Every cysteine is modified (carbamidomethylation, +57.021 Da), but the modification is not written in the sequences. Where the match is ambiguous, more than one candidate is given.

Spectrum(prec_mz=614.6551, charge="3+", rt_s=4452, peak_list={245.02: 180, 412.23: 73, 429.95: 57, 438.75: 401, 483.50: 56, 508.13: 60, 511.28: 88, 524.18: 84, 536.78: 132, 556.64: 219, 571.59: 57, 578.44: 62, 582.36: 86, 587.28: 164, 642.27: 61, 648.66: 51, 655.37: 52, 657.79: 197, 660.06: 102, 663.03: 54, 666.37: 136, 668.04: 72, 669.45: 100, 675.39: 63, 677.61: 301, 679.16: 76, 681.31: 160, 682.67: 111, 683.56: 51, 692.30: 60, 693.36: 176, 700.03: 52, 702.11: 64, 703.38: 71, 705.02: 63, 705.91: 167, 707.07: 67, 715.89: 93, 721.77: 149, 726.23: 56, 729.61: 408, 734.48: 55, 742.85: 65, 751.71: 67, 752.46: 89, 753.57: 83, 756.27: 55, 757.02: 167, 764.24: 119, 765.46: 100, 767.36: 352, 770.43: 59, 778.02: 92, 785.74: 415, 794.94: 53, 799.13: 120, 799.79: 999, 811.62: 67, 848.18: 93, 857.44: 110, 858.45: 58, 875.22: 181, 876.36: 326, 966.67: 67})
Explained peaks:
  692.30 y6+
  876.36 y8+
  438.75 y8++
  536.78 y10++
  666.37 y13++
  715.89 y14++
  412.23 b4+
  511.28 b5+
  582.36 b6+
  669.45 b7+
  770.43 b8+
  966.67 b10+
  848.18 b17++
  752.46 b8-H2O+
  587.28 y11++ or y5-H2O+
Proposed peptide: ALQVVASTPVPSSAEEKE [99%]
Calculated monoisotopic mass: 1840.9418 Da; Precursor error: +0.9 ppm; Share of listed intensity explained: 23%; Bonds covered: 8 of 17; Source protein: Mitochondrial import receptor subunit tom20 (tom20, O14225); Residues: 65-82; Observed mass: 1840.943 Da

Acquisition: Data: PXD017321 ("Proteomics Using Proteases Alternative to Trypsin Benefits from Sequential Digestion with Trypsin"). Sampled organism(s): Schizosaccharomyces pombe OY26. Sample conditions: strain: oy26; material: whole cell lysate; extract: in-gel digest with GluC. Proteolysis was carried out with Glu-C. Note that the data were acquired on LTQ Orbitrap Elite with CID fragmentation. Low-resolution MS/MS; allow 0.5 m/z on fragment masses.